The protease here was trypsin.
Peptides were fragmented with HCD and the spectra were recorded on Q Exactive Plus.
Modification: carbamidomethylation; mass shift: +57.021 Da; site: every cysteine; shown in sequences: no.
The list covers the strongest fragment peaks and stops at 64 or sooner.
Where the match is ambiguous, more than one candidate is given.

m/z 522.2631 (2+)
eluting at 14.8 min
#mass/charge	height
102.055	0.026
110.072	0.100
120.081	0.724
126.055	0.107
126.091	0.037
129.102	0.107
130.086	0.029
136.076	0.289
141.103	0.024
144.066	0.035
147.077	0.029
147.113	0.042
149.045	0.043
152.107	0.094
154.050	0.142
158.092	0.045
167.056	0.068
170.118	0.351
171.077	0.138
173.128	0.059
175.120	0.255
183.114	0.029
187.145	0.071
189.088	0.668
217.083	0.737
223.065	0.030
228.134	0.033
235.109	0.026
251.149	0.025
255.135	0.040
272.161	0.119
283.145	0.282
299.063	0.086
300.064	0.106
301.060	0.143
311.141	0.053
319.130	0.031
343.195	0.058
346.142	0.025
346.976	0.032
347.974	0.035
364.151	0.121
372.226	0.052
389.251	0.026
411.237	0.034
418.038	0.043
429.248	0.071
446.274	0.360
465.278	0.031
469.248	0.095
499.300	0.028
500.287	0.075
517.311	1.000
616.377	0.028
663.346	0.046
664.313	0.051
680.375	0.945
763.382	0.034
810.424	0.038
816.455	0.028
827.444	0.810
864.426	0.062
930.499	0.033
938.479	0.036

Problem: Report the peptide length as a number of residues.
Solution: Residue count: 8.

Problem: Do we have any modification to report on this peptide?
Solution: Yep: hydroxyisobutyrylation on K7.

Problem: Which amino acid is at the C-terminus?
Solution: The residue is arginine (R).

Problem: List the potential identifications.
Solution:
#1 SEFYAGK(+86.04)R: 90%

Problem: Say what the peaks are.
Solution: 102.055 [imm E], 120.081 [imm F], 136.076 [imm Y], 158.092 [y1-NH3], 175.120 [y1], 189.088 [a2], 217.083 [b2], 235.109 [internal YA], 272.161 [internal GK(+86.04)], 283.145 [internal FY-CO], 311.141 [internal FY], 346.142 [b3-H2O], 364.151 [b3], 372.226 [y2-NH3], 389.251 [y2], 429.248 [y3-NH3], 446.274 [y3], 499.300 [y4-H2O], 500.287 [y4-NH3], 517.311 [y4], 663.346 [y5-NH3], 680.375 [y5], 810.424 [y6-NH3], 827.444 [y6], 938.479 [y7-H2O]